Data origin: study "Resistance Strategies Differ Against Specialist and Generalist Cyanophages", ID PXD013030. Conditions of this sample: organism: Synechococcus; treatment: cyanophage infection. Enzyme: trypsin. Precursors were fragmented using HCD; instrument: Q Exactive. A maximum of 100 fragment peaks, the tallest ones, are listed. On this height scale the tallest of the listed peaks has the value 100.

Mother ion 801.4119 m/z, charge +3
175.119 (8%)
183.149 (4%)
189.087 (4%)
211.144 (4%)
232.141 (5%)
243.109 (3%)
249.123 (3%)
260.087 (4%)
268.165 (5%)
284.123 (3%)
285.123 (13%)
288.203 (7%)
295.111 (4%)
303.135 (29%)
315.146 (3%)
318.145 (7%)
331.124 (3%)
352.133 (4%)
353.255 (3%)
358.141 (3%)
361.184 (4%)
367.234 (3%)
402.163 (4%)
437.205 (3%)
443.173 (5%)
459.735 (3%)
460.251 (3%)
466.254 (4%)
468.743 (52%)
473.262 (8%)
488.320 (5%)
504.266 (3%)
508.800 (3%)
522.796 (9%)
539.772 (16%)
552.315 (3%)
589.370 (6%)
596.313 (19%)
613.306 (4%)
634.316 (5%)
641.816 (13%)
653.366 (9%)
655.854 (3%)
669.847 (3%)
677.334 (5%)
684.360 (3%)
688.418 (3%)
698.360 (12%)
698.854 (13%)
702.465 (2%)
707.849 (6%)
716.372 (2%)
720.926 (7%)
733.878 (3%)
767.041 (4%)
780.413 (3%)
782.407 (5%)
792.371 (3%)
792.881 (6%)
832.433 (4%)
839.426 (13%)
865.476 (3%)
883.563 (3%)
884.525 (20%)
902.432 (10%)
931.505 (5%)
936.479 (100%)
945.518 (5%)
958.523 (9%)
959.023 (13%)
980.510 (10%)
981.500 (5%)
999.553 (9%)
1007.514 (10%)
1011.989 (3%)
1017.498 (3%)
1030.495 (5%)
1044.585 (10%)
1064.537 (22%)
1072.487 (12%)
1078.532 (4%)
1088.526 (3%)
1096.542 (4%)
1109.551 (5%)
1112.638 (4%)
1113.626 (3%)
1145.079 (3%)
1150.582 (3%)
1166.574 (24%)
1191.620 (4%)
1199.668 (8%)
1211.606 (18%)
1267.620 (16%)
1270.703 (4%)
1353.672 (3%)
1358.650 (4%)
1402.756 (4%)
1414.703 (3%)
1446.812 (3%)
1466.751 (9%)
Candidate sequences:
#1 LPGLVAHQEVM[Oxidation]FGAPGETYTLR	very strong, 99%
Molecular formula: C108H168N28O32S | Calculated monoisotopic mass: 2401.2100 Da | Share of listed intensity explained: 48% | Bonds covered: 16 of 21 | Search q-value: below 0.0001 | Observed mass: 2401.214 Da | Residues whose order the peaks leave open: L4-H7, Q8-E9, Y19-T20
Fragment assignments: {"y1": 175.119, "a2": 183.149, "b2": 211.144, "b3": 268.165, "internal PGE": 284.123, "y2": 288.203, "internal M[Oxidation]F": 295.111, "internal M[Oxidation]FG": 352.133, "internal PGLV": 367.234, "y8-H2O²⁺": 459.735, "y8²⁺": 468.743, "b9²⁺": 473.262, "y9²⁺": 504.266, "b10²⁺": 522.796, "y4": 552.315, "b11²⁺": 596.313, "y5": 653.366, "b12²⁺": 669.847, "b7": 688.418, "b13²⁺": 698.360, "b14²⁺": 733.878, "y6": 782.407, "y7": 839.426, "y8": 936.479, "b9": 945.518, "y9": 1007.514, "b10": 1044.585, "y10": 1064.537, "y20²⁺": 1096.542, "y21²⁺": 1145.079, "b11": 1191.620, "y11": 1211.606, "y12": 1358.650, "b14-CH4SO": 1402.756, "b14": 1466.751}